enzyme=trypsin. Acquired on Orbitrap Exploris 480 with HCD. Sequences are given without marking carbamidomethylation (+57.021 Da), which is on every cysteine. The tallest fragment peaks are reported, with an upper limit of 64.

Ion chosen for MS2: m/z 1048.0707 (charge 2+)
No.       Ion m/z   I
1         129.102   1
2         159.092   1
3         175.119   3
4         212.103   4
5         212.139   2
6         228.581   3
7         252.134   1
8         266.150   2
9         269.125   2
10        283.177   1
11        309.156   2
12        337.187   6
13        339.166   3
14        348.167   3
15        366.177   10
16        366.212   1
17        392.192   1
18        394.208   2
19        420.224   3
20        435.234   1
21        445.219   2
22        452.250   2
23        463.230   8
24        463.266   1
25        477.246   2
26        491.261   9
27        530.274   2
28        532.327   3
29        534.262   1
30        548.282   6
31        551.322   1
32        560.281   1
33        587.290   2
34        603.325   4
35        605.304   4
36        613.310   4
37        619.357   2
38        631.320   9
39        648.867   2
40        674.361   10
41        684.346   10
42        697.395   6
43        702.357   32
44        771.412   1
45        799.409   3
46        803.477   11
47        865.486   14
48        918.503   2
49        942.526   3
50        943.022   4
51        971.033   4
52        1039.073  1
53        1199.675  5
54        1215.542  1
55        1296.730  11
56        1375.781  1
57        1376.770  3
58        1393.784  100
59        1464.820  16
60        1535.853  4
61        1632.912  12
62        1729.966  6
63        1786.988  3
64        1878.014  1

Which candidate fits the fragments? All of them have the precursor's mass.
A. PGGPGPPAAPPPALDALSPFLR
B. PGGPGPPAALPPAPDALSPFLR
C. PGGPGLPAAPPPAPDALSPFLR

Option A. Number of matched b and y ions: 26 for A, 22 for B and 13 for C.

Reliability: 0.99
Matched peaks:
175.119: y1
532.327: y4
619.357: y5
803.477: y7
918.503: y8
1199.675: y11
1296.730: y12
648.867: y12 2+
1393.784: y13
697.395: y13 2+
1464.820: y14
1535.853: y15
1632.912: y16
1729.966: y17
865.486: y17 2+
1786.988: y18
942.526: y19 2+
971.033: y20 2+
212.103: b3
309.156: b4
366.177: b5
463.230: b6
560.281: b7
631.320: b8
702.357: b9
799.409: b10
1375.781: y13-H2O
1376.770: y13-NH3
348.167: b5-H2O
445.219: b6-H2O
613.310: b8-H2O
684.346: b9-H2O
435.234: a6
603.325: a8
674.361: a9
771.412: a10
1039.073: precursor-H2O 2+
252.134: internal-PGP
266.150: internal-PPA
269.125: internal-GGPG
337.187: internal-PPAA
420.224: internal-PGPPA
491.261: internal-PGPPAA
943.022: y19 2+ iso1